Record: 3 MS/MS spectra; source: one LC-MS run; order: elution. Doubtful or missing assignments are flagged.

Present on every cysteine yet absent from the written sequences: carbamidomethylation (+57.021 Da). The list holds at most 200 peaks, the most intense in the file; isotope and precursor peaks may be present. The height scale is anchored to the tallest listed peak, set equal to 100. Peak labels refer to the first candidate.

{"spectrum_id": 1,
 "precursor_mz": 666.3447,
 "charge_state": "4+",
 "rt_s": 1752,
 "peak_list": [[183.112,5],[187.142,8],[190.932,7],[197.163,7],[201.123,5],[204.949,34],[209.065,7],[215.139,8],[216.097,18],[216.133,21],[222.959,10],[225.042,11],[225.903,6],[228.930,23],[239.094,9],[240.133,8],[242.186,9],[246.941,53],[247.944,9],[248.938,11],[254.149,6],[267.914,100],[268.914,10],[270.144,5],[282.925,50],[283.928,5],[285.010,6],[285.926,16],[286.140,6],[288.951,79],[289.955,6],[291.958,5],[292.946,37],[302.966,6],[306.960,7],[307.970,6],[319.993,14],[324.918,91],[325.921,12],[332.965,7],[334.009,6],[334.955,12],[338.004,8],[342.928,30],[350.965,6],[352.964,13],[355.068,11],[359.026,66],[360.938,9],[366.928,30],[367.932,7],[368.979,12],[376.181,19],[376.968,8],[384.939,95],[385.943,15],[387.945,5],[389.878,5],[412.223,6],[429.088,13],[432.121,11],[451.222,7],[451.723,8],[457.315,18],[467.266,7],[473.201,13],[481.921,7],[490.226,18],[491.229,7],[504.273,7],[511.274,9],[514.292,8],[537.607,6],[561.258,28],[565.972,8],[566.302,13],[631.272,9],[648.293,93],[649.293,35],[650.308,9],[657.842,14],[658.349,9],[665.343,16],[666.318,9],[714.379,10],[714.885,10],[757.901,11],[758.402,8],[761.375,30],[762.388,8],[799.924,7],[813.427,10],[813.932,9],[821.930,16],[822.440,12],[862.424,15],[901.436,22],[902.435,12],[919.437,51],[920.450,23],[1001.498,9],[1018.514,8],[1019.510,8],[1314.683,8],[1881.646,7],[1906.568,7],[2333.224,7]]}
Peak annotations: nothing assigned
Sequence: unassigned
Precursor neutral mass: 2661.350 Da
A peptide near this m/z would explain some peaks: KLSKPCQNKTEISQVGTISANNDK (4+), giving 242.19 -> b2, 376.18 -> y3, 457.32 -> b4, 490.23 -> y4, 648.29 -> y6, 761.38 -> y7, 862.42 -> y8, 1018.51 -> y10, 1314.68 -> b11

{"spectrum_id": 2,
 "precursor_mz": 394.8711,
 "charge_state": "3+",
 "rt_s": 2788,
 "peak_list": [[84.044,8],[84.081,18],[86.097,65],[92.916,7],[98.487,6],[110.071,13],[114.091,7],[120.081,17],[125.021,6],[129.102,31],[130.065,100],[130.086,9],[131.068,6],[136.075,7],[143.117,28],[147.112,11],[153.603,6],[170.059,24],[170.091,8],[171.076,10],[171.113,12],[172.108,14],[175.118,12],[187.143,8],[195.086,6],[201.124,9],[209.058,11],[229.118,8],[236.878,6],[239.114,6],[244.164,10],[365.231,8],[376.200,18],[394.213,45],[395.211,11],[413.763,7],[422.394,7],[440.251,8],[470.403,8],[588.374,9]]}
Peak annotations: nothing assigned
Sequence: unassigned
Precursor neutral mass: 1181.591 Da

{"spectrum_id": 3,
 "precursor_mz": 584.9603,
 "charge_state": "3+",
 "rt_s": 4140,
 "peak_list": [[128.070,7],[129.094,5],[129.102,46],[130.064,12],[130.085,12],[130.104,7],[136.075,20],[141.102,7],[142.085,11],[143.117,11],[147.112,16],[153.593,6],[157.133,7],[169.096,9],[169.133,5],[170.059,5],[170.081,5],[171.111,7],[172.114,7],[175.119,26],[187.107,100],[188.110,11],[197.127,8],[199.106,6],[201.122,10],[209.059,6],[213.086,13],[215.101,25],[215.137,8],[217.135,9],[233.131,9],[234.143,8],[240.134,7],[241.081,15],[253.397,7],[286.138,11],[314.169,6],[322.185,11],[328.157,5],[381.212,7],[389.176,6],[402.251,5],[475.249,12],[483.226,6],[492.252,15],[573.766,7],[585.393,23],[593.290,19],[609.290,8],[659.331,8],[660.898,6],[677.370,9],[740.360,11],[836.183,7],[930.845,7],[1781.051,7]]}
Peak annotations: nothing assigned
Sequence: unassigned
Precursor neutral mass: 1751.859 Da

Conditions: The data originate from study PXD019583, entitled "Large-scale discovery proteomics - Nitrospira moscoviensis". Organism: Nitrospira moscoviensis. Protease used: trypsin. Instrument = Q Exactive.